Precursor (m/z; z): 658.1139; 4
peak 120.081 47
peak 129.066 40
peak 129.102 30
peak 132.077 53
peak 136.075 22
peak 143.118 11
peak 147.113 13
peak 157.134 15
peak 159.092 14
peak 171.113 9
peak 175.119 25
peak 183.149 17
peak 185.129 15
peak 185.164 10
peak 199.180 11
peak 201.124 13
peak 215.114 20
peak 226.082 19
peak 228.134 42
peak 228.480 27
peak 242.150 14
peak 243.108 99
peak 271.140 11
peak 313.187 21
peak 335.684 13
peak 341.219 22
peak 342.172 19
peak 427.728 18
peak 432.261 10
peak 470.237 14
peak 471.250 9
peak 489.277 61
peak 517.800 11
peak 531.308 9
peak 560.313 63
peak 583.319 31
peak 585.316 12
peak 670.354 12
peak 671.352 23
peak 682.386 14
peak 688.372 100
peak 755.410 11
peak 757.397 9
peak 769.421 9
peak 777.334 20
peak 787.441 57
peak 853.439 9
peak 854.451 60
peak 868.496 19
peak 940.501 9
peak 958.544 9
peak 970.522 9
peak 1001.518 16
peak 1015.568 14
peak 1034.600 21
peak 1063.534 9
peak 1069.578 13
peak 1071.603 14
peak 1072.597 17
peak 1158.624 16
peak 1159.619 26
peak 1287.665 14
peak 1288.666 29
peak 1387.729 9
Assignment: AVVM(+15.99)PLQLIQEQAASPNAEIHILK
How sure: fairly confident
Not ruled out: nothing close
Modifications: oxidation on M4
Elemental formula: C117H197N31O35S
Calculated mass: 2628.4309 Da
Error: -1.7 ppm
Matched intensity: 10%
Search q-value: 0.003
From protein: Kinesin-like protein KIF22 (KIF22, Q14807)
Location: 529-552
Protein's organism: Homo sapiens
Stretches of unproven order: A1-V2, V3-Q7, I9-S15, N17-L23
Annotated peaks:
peak 120.081 47 "unknown"
peak 129.066 40 "unknown"
peak 129.102 30 "y1-H2O"
peak 132.077 53 "unknown"
peak 136.075 22 "unknown"
peak 143.118 11 "a2"
peak 147.113 13 "y1"
peak 157.134 15 "unknown"
peak 159.092 14 "unknown"
peak 171.113 9 "b2"
peak 175.119 25 "unknown"
peak 183.149 17 "unknown"
peak 185.129 15 "unknown"
peak 185.164 10 "unknown"
peak 199.180 11 "unknown"
peak 201.124 13 "unknown"
peak 215.114 20 "unknown"
peak 226.082 19 "unknown"
peak 228.134 42 "unknown"
peak 228.480 27 "unknown"
peak 242.150 14 "unknown"
peak 243.108 99 "unknown"
peak 271.140 11 "unknown"
peak 313.187 21 "y8 3+"
peak 335.684 13 "unknown"
peak 341.219 22 "unknown"
peak 342.172 19 "unknown"
peak 427.728 18 "unknown"
peak 432.261 10 "unknown"
peak 470.237 14 "unknown"
peak 471.250 9 "unknown"
peak 489.277 61 "unknown"
peak 517.800 11 "y9 2+"
peak 531.308 9 "unknown"
peak 560.313 63 "unknown"
peak 583.319 31 "unknown"
peak 585.316 12 "unknown"
peak 670.354 12 "unknown"
peak 671.352 23 "unknown"
peak 682.386 14 "unknown"
peak 688.372 100 "unknown"
peak 755.410 11 "b7"
peak 757.397 9 "unknown"
peak 769.421 9 "unknown"
peak 777.334 20 "unknown"
peak 787.441 57 "unknown"
peak 853.439 9 "unknown"
peak 854.451 60 "unknown"
peak 868.496 19 "b8"
peak 940.501 9 "unknown"
peak 958.544 9 "unknown"
peak 970.522 9 "unknown"
peak 1001.518 16 "unknown"
peak 1015.568 14 "unknown"
peak 1034.600 21 "y9"
peak 1063.534 9 "unknown"
peak 1069.578 13 "unknown"
peak 1071.603 14 "unknown"
peak 1072.597 17 "unknown"
peak 1158.624 16 "unknown"
peak 1159.619 26 "unknown"
peak 1287.665 14 "unknown"
peak 1288.666 29 "unknown"
peak 1387.729 9 "unknown"

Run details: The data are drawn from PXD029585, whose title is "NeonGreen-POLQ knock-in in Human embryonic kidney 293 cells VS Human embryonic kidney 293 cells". The sample is from Homo sapiens. Conditions of this sample: strain: HEK-293T; material: nuclear extract; extract: mNeonGreen-Trap immunoprecipitation. The peptides come from proteins digested with trypsin. The measurements used Orbitrap Exploris 480 as the mass spectrometer and HCD for fragmentation.